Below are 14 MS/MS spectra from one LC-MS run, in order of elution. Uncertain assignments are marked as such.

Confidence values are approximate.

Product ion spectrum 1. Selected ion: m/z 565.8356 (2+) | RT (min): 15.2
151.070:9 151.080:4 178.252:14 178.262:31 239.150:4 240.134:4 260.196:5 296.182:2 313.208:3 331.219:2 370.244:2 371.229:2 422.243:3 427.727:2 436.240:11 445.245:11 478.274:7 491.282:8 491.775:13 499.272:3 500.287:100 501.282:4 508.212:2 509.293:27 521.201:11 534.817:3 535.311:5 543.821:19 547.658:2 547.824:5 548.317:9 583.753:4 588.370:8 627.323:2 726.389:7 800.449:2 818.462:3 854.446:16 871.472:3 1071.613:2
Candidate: RRTETVQKL (confidence 99%)
Mods: none
Elemental formula: C47H87N17O15
Mass error: -0.1 ppm
Intensity explained: 50%
Backbone bonds with an ion: 4 of 8
Taxon: Homo sapiens
Order not fixed by the main ion series: T3-E4, T5-Q7
Annotated peaks: 260.196: y2, 296.182: b2-NH3, 313.208: b2, 370.244: y3-H2O, 371.229: y3-NH3, 427.727: b7-NH3++, 436.240: b7++, 491.282: b8-H2O++, 491.775: b8-NH3++, 500.287: b8++, 588.370: y5, 627.323: b5-NH3, 726.389: b6-NH3, 800.449: y7-H2O, 818.462: y7, 854.446: b7-NH3, 871.472: b7

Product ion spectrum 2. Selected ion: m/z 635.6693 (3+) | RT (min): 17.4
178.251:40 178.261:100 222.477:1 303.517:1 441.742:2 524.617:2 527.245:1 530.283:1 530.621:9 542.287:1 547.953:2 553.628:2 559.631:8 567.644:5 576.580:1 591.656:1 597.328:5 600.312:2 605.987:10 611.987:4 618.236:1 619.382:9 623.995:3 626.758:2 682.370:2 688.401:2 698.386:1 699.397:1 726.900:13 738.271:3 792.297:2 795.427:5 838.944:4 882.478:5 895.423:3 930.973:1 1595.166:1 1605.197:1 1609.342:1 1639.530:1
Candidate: DLSHGSAQVKGHGKKVADA (confidence 90%)
Mods: none
Elemental formula: C80H133N27O27
Mass error: -0.2 ppm
Intensity explained: 22%
Backbone bonds with an ion: 8 of 18
Taxon: Homo sapiens
Order not fixed by the main ion series: S6-V9, G11-H12, G13-A19
Annotated peaks: 441.742: y9++, 530.621: y16+++, 559.631: y17+++, 597.328: y18+++, 688.401: y7, 698.386: y14++, 726.900: y15++, 795.427: y16++, 838.944: y17++, 882.478: y9, 895.423: b9

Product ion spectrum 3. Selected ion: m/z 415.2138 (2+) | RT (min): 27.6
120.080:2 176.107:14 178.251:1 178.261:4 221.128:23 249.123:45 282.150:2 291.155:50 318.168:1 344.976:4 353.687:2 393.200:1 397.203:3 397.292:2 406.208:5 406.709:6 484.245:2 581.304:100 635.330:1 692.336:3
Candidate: FTPAVHAS (confidence 90%)
Mods: none
Elemental formula: C38H56N10O11
Mass error: +0.1 ppm
Intensity explained: 86%
Backbone bonds with an ion: 2 of 7
Order not fixed by the main ion series: F1-T2, A4-S8
Annotated peaks: 120.080: Imm-F, 221.128: a2, 249.123: b2, 282.150: y6-H2O++, 291.155: y6++, 318.168: b6-H2O++, 353.687: b7-H2O++, 406.208: prec-H2O++, 484.245: y5, 581.304: y6, 635.330: b6-H2O

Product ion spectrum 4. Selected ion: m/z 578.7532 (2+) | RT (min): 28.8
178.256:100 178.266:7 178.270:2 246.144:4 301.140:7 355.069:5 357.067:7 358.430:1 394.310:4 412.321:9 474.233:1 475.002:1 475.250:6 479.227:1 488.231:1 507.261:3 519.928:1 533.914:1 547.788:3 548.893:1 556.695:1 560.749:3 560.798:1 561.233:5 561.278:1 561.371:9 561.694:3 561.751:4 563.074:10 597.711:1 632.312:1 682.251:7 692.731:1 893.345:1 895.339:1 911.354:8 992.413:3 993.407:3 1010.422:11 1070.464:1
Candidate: FESGNM[Oxidation]TQVQ (confidence 90%)
Mods: oxidation on M6
Elemental formula: C47H73N13O19S
Mass error: +4.5 ppm
Intensity explained: 18%
Backbone bonds with an ion: 3 of 9
Taxon: Homo sapiens
Order not fixed by the main ion series: F1-M6, T7-Q8
Annotated peaks: 246.144: y2, 475.250: y4, 682.251: b6, 893.345: b8-H2O, 911.354: b8, 992.413: b9-H2O, 993.407: b9-H2O M+1, 1010.422: b9

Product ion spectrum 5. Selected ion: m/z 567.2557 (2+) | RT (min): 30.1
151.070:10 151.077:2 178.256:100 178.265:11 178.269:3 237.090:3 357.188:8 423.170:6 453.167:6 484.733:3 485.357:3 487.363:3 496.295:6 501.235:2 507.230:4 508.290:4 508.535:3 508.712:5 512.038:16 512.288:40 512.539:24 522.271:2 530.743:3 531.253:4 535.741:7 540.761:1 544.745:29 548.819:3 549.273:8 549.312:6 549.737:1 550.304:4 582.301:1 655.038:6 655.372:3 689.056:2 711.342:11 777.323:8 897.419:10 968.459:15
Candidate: AERPQEWAM[Oxidation] (confidence 95%)
Mods: oxidation on M9
Elemental formula: C48H72N14O16S
Mass error: -0.3 ppm
Intensity explained: 17%
Backbone bonds with an ion: 5 of 8
Taxon: Homo sapiens
Order not fixed by the main ion series: A1-R3, P4-Q5
Annotated peaks: 237.090: y2, 357.188: b3, 423.170: y3, 484.733: b8++, 582.301: b5, 711.342: b6, 777.323: y6, 897.419: b7, 968.459: b8

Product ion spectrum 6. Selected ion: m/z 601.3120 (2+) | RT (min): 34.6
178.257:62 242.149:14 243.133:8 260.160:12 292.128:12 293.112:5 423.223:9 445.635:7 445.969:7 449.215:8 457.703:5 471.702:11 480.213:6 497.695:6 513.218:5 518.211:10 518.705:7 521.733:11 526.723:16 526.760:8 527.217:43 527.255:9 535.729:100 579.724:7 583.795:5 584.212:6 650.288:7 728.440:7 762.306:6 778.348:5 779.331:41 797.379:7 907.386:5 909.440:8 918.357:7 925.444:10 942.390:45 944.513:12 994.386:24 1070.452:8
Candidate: QESEARIQQL (confidence 75%); alternatively EQESARQLQL (confidence 10%)
The evidence is split between these peptides.
Annotated peaks (top candidate): 242.149: y2-H2O, 243.133: y2-NH3, 260.160: y2, 526.760: b9-H2O++, 527.217: b5-H2O, 527.255: b9-NH3++, 728.440: y6, 797.379: b7-NH3, 925.444: b8-NH3, 944.513: y8
Further peaks fit a co-eluting peptide: YERSNEYQL (2+), giving 293.112: b2, 423.223: y3, 449.215: b3, 650.288: b5, 779.331: b6, 909.440: y7, 942.390: b7, 1070.452: b8

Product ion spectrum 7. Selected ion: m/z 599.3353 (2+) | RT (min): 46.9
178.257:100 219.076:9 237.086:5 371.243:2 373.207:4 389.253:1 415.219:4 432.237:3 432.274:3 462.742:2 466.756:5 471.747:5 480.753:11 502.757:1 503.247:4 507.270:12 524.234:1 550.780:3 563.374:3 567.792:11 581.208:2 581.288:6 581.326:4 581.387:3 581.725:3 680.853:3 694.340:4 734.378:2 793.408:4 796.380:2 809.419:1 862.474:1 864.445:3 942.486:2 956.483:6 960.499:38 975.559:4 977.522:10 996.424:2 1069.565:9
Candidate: KLFKNSSGLGF (confidence 90%)
Mods: none
Elemental formula: C56H88N14O15
Mass error: +0.6 ppm
Intensity explained: 8%
Backbone bonds with an ion: 5 of 10
Taxon: Homo sapiens
Order not fixed by the main ion series: K4-G8, G10-F11
Annotated peaks: 371.243: b3-H2O, 389.253: b3, 809.419: y8, 862.474: b8, 956.483: y9, 975.559: b9, 1069.565: y10

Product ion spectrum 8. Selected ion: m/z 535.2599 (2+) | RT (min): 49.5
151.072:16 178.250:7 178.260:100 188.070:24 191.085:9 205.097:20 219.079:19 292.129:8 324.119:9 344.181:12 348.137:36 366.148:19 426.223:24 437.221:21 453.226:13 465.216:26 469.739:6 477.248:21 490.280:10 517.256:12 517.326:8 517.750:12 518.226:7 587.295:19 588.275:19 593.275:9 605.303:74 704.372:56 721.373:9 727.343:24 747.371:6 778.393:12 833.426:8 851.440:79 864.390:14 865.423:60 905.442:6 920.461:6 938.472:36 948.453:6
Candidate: MSFVQKGSW (confidence 99%)
Mods: none
Elemental formula: C49H72N12O13S
Mass error: -0.9 ppm
Intensity explained: 68%
Backbone bonds with an ion: 8 of 8
Taxon: Homo sapiens
Order not fixed by the main ion series: none
Annotated peaks: 191.085: a2, 205.097: y1, 219.079: b2, 292.129: y2, 348.137: b3-H2O, 366.148: b3, 426.223: y7++, 437.221: a4, 465.216: b4, 469.739: y8++, 477.248: y4, 587.295: y5-H2O, 588.275: y5-NH3, 593.275: b5, 605.303: y5, 704.372: y6, 721.373: b6, 778.393: b7, 833.426: y7-H2O, 851.440: y7, 865.423: b8, 920.461: y8-H2O, 938.472: y8

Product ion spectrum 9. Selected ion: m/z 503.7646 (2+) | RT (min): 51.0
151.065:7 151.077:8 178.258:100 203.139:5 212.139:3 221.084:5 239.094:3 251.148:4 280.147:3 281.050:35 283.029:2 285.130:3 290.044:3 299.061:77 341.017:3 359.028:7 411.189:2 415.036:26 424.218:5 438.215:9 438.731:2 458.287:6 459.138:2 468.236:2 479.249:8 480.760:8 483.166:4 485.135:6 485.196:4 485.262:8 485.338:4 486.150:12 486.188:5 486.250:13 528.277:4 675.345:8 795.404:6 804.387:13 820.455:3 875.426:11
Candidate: GEKNVFEAL (confidence 90%)
Mods: none
Elemental formula: C45H71N11O15
Mass error: +1.5 ppm
Intensity explained: 14%
Backbone bonds with an ion: 5 of 8
Taxon: Homo sapiens
Order not fixed by the main ion series: G1-E2, K3-V5
Annotated peaks: 203.139: y2, 438.215: b8++, 479.249: y4, 528.277: b5, 675.345: b6, 804.387: b7, 820.455: y7, 875.426: b8

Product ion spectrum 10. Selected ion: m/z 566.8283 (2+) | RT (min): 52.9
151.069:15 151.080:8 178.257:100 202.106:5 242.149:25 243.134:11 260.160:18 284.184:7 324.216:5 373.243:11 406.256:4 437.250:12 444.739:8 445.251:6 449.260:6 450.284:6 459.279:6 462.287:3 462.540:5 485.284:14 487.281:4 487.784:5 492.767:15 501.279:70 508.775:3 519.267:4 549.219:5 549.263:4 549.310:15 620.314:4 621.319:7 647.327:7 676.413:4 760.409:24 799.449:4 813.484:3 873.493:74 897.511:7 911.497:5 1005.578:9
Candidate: YRAQQIIQL (confidence 99%)
Mods: none
Elemental formula: C51H85N15O14
Mass error: +1.8 ppm
Intensity explained: 50%
Backbone bonds with an ion: 6 of 8
Taxon: Homo sapiens
Order not fixed by the main ion series: Y1-R2, A3-Q4
Annotated peaks: 242.149: y2-H2O, 243.134: y2-NH3, 260.160: y2, 373.243: y3, 437.250: b7++, 492.767: b8-NH3++, 501.279: b8++, 519.267: b4, 647.327: b5, 760.409: b6, 813.484: y7, 873.493: b7

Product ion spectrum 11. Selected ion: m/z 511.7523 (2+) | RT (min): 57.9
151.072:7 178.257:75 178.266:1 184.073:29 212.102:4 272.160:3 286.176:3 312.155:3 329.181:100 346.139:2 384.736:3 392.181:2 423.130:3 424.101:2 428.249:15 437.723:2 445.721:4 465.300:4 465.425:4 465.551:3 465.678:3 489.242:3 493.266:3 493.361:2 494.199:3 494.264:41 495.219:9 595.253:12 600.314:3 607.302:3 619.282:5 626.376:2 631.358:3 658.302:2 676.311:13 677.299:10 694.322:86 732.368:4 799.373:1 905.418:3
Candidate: FMTTNVPNV (confidence 90%)
Mods: none
Elemental formula: C45H71N11O14S
Mass error: -0.2 ppm
Intensity explained: 51%
Backbone bonds with an ion: 3 of 8
Taxon: Homo sapiens
Order not fixed by the main ion series: F1-N5, P7-N8
Annotated peaks: 212.102: int. PN, 312.155: y3-NH3, 329.181: y3, 428.249: y4, 595.253: b5, 676.311: b6-H2O, 677.299: b6-NH3, 694.322: b6, 905.418: b8

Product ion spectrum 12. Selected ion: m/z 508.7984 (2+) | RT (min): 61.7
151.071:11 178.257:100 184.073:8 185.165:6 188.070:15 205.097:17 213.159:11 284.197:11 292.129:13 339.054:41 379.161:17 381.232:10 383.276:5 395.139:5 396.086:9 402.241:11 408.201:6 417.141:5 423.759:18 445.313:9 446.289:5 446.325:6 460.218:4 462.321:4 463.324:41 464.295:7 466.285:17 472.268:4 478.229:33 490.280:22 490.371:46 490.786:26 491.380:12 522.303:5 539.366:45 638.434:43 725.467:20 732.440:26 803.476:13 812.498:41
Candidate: RLLGVVSSW (confidence 99%)
Mods: none
Elemental formula: C47H77N13O12
Mass error: +0.8 ppm
Intensity explained: 33%
Backbone bonds with an ion: 5 of 8
Taxon: Homo sapiens
Order not fixed by the main ion series: R1-L3, G4-V5
Annotated peaks: 205.097: y1, 284.197: int. LLG, 292.129: y2, 379.161: y3, 383.276: b3, 460.218: y4-H2O, 478.229: y4, 539.366: b5, 638.434: b6, 725.467: b7, 812.498: b8

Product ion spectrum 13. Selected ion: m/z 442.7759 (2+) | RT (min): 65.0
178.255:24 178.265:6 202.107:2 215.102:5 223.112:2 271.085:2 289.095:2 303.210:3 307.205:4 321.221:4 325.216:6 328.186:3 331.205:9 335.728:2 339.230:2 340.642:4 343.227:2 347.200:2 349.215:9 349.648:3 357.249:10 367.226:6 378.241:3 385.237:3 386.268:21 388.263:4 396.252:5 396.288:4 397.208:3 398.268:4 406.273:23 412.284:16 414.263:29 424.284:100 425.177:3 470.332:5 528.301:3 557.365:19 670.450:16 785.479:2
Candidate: VDISLPKL (confidence 99%)
Mods: none
Elemental formula: C41H73N9O12
Mass error: -0.7 ppm
Intensity explained: 18%
Backbone bonds with an ion: 5 of 7
Taxon: Homo sapiens
Order not fixed by the main ion series: P6-L8
Annotated peaks: 215.102: b2, 328.186: b3, 335.728: y6++, 357.249: y3, 397.208: b4-H2O, 470.332: y4, 528.301: b5, 557.365: y5, 670.450: y6, 785.479: y7

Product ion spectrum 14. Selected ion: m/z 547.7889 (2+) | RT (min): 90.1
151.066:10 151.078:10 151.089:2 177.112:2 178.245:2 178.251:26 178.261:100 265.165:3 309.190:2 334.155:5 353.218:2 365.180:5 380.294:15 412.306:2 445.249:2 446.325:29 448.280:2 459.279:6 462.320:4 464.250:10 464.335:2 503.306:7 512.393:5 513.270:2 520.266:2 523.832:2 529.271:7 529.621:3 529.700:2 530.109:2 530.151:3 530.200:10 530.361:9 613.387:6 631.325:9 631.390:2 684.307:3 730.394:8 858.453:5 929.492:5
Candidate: M[Oxidation]LLAWVQAF (confidence 90%)
Mods: oxidation on M1
Elemental formula: C53H79N11O12S
Mass error: +0.2 ppm
Intensity explained: 13%
Backbone bonds with an ion: 5 of 8
Taxon: Homo sapiens
Order not fixed by the main ion series: M1-A4
Annotated peaks: 365.180: y3, 445.249: b4, 464.250: y4, 631.325: b5, 730.394: b6, 858.453: b7, 929.492: b8

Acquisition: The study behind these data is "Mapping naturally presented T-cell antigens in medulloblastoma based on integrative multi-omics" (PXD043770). Taxonomy: Homo sapiens. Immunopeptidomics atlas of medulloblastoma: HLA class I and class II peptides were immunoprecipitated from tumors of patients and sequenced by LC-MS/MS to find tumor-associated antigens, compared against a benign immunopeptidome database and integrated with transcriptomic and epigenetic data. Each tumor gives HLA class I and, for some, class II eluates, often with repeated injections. Recorded for this sample: material: brain tumor tissue; clinical group: medulloblastoma; extract: HLA class I immunoprecipitation (W6/32). Digestion enzyme: none used. The mass spectrometer used was Orbitrap Fusion Lumos, with CID as the fragmentation method.